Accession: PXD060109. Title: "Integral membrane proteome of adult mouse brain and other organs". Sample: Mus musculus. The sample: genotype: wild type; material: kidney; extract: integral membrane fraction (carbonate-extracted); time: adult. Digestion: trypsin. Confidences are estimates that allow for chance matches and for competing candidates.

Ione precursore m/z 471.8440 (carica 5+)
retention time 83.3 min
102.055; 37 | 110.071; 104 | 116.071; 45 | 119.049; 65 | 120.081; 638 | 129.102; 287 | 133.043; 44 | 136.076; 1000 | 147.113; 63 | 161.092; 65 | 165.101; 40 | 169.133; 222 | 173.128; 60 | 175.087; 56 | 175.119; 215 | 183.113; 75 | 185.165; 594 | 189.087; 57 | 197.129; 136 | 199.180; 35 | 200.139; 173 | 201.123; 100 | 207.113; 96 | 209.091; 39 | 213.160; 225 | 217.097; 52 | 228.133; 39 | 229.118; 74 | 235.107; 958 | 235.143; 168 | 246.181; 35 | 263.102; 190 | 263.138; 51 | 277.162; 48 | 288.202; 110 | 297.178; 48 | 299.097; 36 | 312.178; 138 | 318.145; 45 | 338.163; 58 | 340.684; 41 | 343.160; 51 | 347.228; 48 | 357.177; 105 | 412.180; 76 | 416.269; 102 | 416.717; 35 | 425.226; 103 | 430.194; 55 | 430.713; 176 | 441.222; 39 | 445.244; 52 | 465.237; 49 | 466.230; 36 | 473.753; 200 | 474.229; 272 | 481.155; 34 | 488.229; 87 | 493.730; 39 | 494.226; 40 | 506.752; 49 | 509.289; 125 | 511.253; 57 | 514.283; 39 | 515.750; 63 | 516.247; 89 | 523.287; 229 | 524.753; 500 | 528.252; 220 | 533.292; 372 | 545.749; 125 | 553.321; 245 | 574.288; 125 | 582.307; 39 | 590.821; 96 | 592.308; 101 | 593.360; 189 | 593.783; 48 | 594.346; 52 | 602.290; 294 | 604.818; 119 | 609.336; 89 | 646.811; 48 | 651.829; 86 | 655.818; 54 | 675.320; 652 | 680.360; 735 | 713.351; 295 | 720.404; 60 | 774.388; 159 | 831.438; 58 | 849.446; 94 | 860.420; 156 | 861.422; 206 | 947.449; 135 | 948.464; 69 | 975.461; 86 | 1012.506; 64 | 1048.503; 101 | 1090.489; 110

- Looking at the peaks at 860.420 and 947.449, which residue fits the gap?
  The separation is 87.029, consistent with serine (S) at residue mass 87.032.

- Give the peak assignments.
  175.119 is y1, 288.202 is y2, 553.321 is y4, 277.162 is y4++, 713.351 is y5, 357.177 is y5++, 860.420 is y6, 430.713 is y6++, 947.449 is y7, 474.229 is y7++, 1048.503 is y8, 524.753 is y8++, 574.288 is y9++, 655.818 is y10++, 445.244 is b5, 592.308 is b6, 720.404 is b7, 849.446 is b8, 425.226 is b8++, 473.753 is b9++, 523.287 is b10++, 604.818 is b11++, 515.750 is y8-H2O++, 646.811 is y10-H2O++, 831.438 is b8-H2O, 416.717 is b8-NH3++, 465.237 is b9-NH3++, 514.283 is b10-H2O++, 102.055 is immonium E, 110.071 is immonium H, 120.081 is immonium F, 133.043 is immonium C(cam), 136.076 is immonium Y

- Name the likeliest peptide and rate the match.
  KGTSAFKEPVYVTSFC[Carbamidomethyl]HQLR
How sure: 99%
Apparently also in the isolation window: IVLDNSVFSEHR/3 at m/z 472.58, with 213.160 is b2, 312.178 is y2, 441.222 is y3, 528.252 is y4, 675.320 is y5, 774.388 is y6, 861.422 is y7, 975.461 is y8, 1090.489 is y9